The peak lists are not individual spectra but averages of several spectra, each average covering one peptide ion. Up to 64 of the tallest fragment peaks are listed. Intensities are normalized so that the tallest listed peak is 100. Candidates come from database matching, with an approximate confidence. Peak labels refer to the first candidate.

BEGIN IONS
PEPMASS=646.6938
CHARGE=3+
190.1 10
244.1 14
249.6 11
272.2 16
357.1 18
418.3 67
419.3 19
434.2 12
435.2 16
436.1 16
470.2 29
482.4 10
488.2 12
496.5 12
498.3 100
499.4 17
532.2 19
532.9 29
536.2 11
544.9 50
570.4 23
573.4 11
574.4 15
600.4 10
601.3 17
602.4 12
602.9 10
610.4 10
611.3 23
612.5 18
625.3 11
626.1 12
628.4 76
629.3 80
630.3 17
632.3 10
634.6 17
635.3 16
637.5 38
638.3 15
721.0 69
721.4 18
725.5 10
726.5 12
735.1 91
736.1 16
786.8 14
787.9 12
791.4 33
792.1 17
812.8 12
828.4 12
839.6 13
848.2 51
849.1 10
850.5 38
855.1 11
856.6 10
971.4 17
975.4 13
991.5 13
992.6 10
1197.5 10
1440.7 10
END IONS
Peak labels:
244.1  b2+
249.6  y4++
272.2  y2+
357.1  b3+
470.2  b4+
482.4  b9++
488.2  y8++
498.3  y4+
499.4  y4+ isotope
544.9  y9++
601.3  y10++
611.3  y5+
721.0  b13++
725.5  y6+
735.1  y13++
791.4  y14++
828.4  y7+
848.2  y15++
850.5  b8+
975.4  y8+
1440.7  b13+
Shortlist: {"GWIIPIGLLFCNLPEPR": "99%"}
PTMs: none
Intensity explained: 44%
Cleavages seen: 11 of 16
Order taken from the database: G1-W2, P5-G7, P14-E15, P16-R17

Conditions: Source species: Rattus norvegicus. Fragmentation method: CID. The fragment scans are low resolution (about ±0.5 m/z).